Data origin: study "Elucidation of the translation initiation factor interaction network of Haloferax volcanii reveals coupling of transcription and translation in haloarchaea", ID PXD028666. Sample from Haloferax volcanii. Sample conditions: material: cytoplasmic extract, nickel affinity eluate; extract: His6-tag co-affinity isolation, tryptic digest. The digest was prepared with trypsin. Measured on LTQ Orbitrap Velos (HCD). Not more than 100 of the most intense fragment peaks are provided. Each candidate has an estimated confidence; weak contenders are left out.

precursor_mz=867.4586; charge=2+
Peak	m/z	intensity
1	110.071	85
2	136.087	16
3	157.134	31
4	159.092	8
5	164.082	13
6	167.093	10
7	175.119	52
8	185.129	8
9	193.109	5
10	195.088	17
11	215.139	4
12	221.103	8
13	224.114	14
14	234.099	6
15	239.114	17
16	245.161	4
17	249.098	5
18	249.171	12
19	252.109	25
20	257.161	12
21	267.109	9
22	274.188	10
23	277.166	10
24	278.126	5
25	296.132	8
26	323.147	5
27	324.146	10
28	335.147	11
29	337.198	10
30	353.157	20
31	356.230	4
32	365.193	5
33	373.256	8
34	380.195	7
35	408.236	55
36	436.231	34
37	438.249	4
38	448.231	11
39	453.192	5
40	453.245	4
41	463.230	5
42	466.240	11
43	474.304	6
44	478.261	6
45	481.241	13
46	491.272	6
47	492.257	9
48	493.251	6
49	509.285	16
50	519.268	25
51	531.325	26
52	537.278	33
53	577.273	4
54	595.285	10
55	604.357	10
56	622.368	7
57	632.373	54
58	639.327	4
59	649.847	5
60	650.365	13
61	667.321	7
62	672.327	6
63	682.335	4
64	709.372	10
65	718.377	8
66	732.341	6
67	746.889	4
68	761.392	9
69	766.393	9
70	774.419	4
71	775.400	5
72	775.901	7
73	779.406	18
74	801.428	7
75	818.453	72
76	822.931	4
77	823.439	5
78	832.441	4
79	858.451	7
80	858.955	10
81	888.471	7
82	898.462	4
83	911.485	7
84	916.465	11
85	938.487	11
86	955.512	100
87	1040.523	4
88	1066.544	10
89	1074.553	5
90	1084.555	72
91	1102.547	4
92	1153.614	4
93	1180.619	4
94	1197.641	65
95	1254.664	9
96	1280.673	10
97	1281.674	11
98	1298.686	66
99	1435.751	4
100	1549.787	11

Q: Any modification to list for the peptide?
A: No, there is none to report.

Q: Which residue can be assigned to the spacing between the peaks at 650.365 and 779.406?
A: The spacing comes out at 129.041. That corresponds to glutamate (E), residue mass 129.043.

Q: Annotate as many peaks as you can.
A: 175.119 = y1 +R | 274.188 = y2 +V | 373.256 = y3 +V | 474.304 = y4 +T | 531.325 = y5 +G | 632.373 = y6 +T | 818.453 = y7 +W | 955.512 = y8 +H | 478.261 = y8²⁺ | 1084.555 = y9 +E | 1197.641 = y10 +L | 1298.686 = y11 +T | 649.847 = y11²⁺ | 1435.751 = y12 +H | 718.377 = y12²⁺ | 746.889 = y13²⁺ +G | 1549.787 = y14 +G | 775.400 = y14²⁺ | 185.129 = b2 +AL | 436.231 = b5 +GGH | 537.278 = b6 +T | 650.365 = b7 +L | 779.406 = b8 +E | 916.465 = b9 +H | 1102.547 = b10 +W | 257.161 = y2-NH3 | 356.230 = y3-NH3 | 801.428 = y7-NH3 | 938.487 = y8-NH3 | 1066.544 = y9-H2O | 1180.619 = y10-NH3 | 1280.673 = y11-H2O | 709.372 = y12-H2O²⁺ | 766.393 = y14-H2O²⁺ | 822.931 = y15-H2O²⁺ | 519.268 = b6-H2O | 761.392 = b8-H2O | 898.462 = b9-H2O | 672.327 = b13-H2O²⁺ | 157.134 = a2 | 408.236 = a5 | 509.285 = a6 | 622.368 = a7 | 888.471 = a9 | 1074.553 = a10 | 858.451 = parent-H2O²⁺ | 167.093 = internal-GH-CO | 195.088 = internal-GH | 215.139 = internal-TL | 221.103 = internal-HT-H2O | 239.114 = internal-HT | 249.098 = internal-EH-H2O | 252.109 = internal-GGH | 267.109 = internal-EH | 324.146 = internal-HW | 353.157 = internal-GGHT | 365.193 = internal-LGGH | 380.195 = internal-LEH | 453.192 = internal-EHW | 481.241 = internal-HTLE | 110.071 = immonium H | 159.092 = immonium W | 775.901 = y14²⁺ iso1 | 823.439 = y15-H2O²⁺ iso1 | 858.955 = parent-H2O²⁺ iso1 | 1281.674 = y11-H2O iso1

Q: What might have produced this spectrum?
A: ALGGHTLEHWTGTVVR
Confidence in the match: 99%

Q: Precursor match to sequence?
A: Calculated m/z 867.4577 implies an error of +1.0 ppm.

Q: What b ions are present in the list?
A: b2, b5, b6, b7, b8, b9 and b10.